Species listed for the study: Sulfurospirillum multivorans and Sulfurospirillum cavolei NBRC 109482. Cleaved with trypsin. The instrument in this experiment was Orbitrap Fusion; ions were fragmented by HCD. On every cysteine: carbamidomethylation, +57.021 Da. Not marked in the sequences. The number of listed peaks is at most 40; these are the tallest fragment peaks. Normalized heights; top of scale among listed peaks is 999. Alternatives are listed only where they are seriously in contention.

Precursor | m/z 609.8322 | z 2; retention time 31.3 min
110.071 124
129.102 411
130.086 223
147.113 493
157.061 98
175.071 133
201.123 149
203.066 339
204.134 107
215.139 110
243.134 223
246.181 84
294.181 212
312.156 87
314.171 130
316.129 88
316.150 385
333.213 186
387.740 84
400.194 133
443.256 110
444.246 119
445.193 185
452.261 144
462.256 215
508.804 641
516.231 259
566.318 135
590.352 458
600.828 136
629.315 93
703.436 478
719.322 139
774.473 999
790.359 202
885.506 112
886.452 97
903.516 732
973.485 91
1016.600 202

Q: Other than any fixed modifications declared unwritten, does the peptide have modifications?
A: No.

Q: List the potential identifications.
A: SDLEAIKESVK
Confidence in the match: near certain

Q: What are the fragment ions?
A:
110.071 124 n/a
129.102 411 y1-H2O
130.086 223 y1-NH3
147.113 493 y1
157.061 98 n/a
175.071 133 a2
201.123 149 n/a
203.066 339 b2
204.134 107 n/a
215.139 110 int(LE-CO)
243.134 223 int(LE)
246.181 84 y2
294.181 212 n/a
312.156 87 n/a
314.171 130 int(LEA)
316.129 88 n/a
316.150 385 b3
333.213 186 y3
387.740 84 y7 2+
400.194 133 n/a
443.256 110 y8-H2O 2+
444.246 119 y4-H2O
445.193 185 b4
452.261 144 y8 2+
462.256 215 y4
508.804 641 y9 2+
516.231 259 b5
566.318 135 y10 2+
590.352 458 y5
600.828 136 p-H2O 2+
629.315 93 b6
703.436 478 y6
719.322 139 n/a
774.473 999 y7
790.359 202 n/a
885.506 112 y8-H2O
886.452 97 b8
903.516 732 y8
973.485 91 b9
1016.600 202 y9

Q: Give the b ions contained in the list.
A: b2, b3, b4, b5, b6, b8 and b9.

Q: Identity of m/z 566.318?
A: mz=566.318; ion=y10 2+; description=the last 10 residues (DLEAIKESVK), charge 2+

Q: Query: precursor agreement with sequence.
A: Error in ppm: -0.4 (calculated m/z 609.8324).

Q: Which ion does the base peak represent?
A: m/z: 774.473 | Ion: y7 | Description: the last 7 residues (AIKESVK), charge 1+